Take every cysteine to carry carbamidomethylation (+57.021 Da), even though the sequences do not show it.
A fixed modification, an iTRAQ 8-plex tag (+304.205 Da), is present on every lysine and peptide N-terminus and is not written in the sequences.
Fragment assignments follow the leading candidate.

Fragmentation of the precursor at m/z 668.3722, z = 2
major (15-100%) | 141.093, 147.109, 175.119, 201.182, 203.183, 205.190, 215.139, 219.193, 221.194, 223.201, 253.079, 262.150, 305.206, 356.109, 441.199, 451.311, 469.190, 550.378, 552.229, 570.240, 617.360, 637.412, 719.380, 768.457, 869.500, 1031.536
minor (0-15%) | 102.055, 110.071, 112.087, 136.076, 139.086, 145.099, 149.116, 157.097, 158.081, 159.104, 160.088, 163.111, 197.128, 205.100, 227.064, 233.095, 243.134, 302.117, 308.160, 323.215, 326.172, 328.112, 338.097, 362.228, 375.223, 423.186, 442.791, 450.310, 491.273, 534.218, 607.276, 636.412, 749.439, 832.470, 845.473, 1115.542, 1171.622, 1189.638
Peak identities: 262.15 y(2), 175.12 y(1), 617.36 y(5), 719.38 b(4), 102.06 E immonium, 362.23 b(1), 491.27 b(2), 832.47 b(5), 845.47 y(7), 112.09 R-NH3 immonium
Suggested sequence: GEIDILESR
Match confidence: 80%
Other contenders: anything else, probability 20%
Neutral mass: 1334.730 Da

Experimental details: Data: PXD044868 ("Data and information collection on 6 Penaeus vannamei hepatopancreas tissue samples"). The sample analysed here came from Penaeus vannamei. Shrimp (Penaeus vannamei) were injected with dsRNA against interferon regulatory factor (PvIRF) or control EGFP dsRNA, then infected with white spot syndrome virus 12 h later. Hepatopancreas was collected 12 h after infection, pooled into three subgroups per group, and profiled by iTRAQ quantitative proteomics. Conditions of this sample: material: hepatopancreas; treatment: white spot syndrome virus infection; time: 12 h post infection. The proteins had been digested by trypsin. The peptides were measured on Q Exactive HF.